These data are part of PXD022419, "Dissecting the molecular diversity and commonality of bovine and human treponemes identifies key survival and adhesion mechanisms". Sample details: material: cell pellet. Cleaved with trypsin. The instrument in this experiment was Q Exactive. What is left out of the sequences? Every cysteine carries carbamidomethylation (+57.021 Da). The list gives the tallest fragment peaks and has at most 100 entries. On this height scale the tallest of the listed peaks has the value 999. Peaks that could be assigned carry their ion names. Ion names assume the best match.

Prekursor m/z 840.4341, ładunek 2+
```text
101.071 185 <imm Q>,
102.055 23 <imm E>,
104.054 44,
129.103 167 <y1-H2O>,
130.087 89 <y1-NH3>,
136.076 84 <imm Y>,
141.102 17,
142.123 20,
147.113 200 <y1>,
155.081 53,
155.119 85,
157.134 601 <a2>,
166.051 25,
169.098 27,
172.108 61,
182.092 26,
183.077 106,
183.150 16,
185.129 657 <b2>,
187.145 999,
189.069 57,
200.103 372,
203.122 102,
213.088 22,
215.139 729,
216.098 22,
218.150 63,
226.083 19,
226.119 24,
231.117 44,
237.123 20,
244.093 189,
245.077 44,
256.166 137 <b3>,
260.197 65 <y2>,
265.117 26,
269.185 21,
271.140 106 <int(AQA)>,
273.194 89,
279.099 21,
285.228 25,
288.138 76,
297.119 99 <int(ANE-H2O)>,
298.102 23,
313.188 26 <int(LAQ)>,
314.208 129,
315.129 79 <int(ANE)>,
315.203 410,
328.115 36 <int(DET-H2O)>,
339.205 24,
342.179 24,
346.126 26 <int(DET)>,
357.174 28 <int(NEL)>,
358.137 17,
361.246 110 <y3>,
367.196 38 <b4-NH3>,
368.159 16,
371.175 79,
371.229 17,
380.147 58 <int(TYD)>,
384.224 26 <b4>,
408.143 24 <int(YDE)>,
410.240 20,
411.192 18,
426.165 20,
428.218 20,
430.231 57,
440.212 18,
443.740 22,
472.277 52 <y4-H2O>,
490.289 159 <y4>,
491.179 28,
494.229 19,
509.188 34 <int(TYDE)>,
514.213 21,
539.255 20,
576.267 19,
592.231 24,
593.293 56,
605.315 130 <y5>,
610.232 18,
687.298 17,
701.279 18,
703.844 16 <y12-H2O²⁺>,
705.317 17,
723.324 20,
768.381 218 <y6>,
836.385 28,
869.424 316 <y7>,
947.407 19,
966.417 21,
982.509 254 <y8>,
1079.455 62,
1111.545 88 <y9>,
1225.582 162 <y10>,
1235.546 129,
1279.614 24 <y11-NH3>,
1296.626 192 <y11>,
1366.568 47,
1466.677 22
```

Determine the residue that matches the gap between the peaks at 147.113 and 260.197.
Subtraction gives 113.084, which matches the residue mass of leucine or isoleucine (L/I) (113.084).

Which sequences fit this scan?
ALAQANELTYDETLK (99%)
Likely also present: TIVMGVNENEYDPAK/2 at m/z 840.40, with b2 (215.139) | y2 (218.150) | b3 (314.208) | y3 (315.203) | y4 (430.231) | y5 (593.293) | y7 (836.385) | y11 (1235.546)